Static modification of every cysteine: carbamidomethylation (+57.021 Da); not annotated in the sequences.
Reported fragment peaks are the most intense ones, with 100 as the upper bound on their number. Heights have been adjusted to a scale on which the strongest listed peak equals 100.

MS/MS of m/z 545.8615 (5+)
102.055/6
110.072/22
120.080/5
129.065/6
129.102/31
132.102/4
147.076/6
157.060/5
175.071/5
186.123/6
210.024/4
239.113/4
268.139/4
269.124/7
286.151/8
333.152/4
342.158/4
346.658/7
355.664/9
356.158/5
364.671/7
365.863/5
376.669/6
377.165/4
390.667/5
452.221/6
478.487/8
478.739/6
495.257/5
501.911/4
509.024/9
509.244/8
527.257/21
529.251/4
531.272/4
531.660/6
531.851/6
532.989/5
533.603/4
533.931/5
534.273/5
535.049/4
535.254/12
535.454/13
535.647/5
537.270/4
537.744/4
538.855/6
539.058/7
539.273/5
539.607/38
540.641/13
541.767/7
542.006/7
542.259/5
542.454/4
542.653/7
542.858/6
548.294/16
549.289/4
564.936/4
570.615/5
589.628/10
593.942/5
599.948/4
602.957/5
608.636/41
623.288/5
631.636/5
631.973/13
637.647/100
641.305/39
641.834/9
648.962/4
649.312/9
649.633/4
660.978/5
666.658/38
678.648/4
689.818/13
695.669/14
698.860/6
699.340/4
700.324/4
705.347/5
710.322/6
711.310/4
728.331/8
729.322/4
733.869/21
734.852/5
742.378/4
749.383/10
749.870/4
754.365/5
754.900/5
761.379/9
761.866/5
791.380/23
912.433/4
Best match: ERPSGNSSSGGKN[Deamidated]GQGEPARVRCSHL
Probability correct: 0.98
Mods: deamidation on N13; Error: -1.3 ppm; Organism: Homo sapiens; Precursor neutral mass: 2724.271 Da
Labelled peaks:
a1 102.055
Imm-H 110.072
y1 132.102
internal-SS-CO 147.076
internal-SS-H2O 157.060
internal-SS 175.071
internal-GK 186.123
b2-H2O 268.139
b2-NH3 269.124
b2 286.151
b7-H2O++ 355.664
b7-NH3++ 356.158
b7++ 364.671
y9+++ 365.863
b4-H2O 452.221
b5-H2O 509.244
b5 527.257
parent-H2O^5 542.259
parent-NH3^5 542.454
parent-NH3^5 isotope 542.653
parent-NH3^5 2nd isotope 542.858
y9++ 548.294
y15+++ 570.615
y16+++ 589.628
y17+++ 608.636
b6-H2O 623.288
y18+++ 637.647
b6 641.305
y19+++ 666.658
y20+++ 695.669
y12++ 705.347
b7-H2O 710.322
b7-NH3 711.310
b7 728.331
y13++ 733.869
y6-NH3 754.365
y14++ 791.380

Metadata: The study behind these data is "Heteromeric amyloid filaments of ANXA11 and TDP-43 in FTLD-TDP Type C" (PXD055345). Sample species: Homo sapiens. Sample conditions: material: prefrontal cortex, sarkosyl-insoluble filament extract; clinical group: FTLD-TDP type C; extract: sarkosyl-insoluble, chymotrypsin digest; fraction: 2. Cleaved with chymotrypsin. Acquired on Q Exactive Plus with HCD.